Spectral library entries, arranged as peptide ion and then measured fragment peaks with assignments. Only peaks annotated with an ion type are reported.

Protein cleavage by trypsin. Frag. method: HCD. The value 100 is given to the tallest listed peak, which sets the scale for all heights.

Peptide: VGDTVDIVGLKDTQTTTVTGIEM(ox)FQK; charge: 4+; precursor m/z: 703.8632
201.12	22	int(TV)
217.08	10	int(DT)
229.12	6	int(DI)
256.09	6	int(GDT-H2O)
258.15	10	y2-NH3+
272.12	17	b3+
274.10	14	int(GDT)
275.17	12	y2+
276.13	8	int(FQ)
277.08	7	int(EM(ox))
298.14	6	int(DTV-H2O)
316.15	9	int(DTV)
328.19	7	int(VDI)
355.16	18	b4-H2O+
373.17	22	b4+
385.21	5	int(DIVG)
422.24	23	y3+
429.24	5	int(TVDI)
431.18	7	int(DTVD)
444.24	8	a5+
454.23	10	b5-H2O+
472.24	13	b5+
485.24	11	y8++
505.28	11	y4-CH4SO+
569.27	22	y4+
587.26	18	b6+
634.32	16	y5-CH4SO+
672.35	6	a7+
682.34	14	b7-H2O+
698.31	52	y5+
700.35	32	b7+
721.37	6	b14++
747.40	8	y6-CH4SO+
781.41	5	b8-H2O+
799.42	14	b8+
804.42	40	y7-CH4SO+
811.40	23	y6+
856.44	8	b9+
868.42	78	y7+
905.47	48	y8-CH4SO+
951.47	6	y8-H2O+
969.47	100	y8+
1004.54	7	y9-CH4SO+
1068.54	16	y9+
1105.58	10	y10-CH4SO+
1169.58	10	y10+
Reliability: 99%

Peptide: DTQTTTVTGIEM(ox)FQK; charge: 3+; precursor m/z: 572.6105
120.08	63	imm. F
129.10	100	y1-H2O+
130.09	36	y1-NH3+
147.11	51	y1+
189.09	51	a2+
199.07	35	b2-H2O+
217.08	29	b2+
257.16	11	y2-H2O+
258.14	22	y2-NH3+
275.17	17	y2+
327.13	20	b3-H2O+
345.14	15	b3+
422.24	31	y3+
428.18	16	b4-H2O+
446.19	21	b4+
505.27	19	y4-CH4SO+
529.23	13	b5-H2O+
569.28	38	y4+
630.27	30	b6-H2O+
634.32	42	y5-CH4SO+
680.31	18	y5-H2O+
698.32	85	y5+
747.40	14	y6-CH4SO+
804.42	36	y7-CH4SO+
811.40	22	y6+
868.42	69	y7+
905.47	35	y8-CH4SO+
969.47	56	y8+
Reliability: 99%